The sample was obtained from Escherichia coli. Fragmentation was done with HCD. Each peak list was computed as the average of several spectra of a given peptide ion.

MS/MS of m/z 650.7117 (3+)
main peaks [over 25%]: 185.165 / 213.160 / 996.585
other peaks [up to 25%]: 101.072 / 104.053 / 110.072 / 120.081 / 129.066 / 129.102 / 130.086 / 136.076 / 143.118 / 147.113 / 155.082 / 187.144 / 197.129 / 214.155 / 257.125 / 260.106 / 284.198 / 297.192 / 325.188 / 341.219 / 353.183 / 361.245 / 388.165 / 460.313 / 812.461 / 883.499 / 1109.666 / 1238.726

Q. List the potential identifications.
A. VIAGIMQQILASHQVTLK (confidence 0.99)

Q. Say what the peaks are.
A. 101.072 -> Q immonium | 104.053 -> M immonium | 110.072 -> H immonium | 129.066 -> internal AG | 129.102 -> y1-H2O | 130.086 -> y1-NH3 | 147.113 -> y1 | 185.165 -> a2 | 213.160 -> b2 | 257.125 -> internal QQ | 260.106 -> internal MQ | 284.198 -> b3 | 341.219 -> b4 | 361.245 -> y3 | 388.165 -> internal MQQ | 460.313 -> y4 | 812.461 -> y7 | 883.499 -> y8 | 996.585 -> y9 | 1109.666 -> y10

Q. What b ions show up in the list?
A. b2, b3 and b4.

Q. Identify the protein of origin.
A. HTH-type transcriptional regulator SgrR (sgrR, P33595), residues 417 to 434.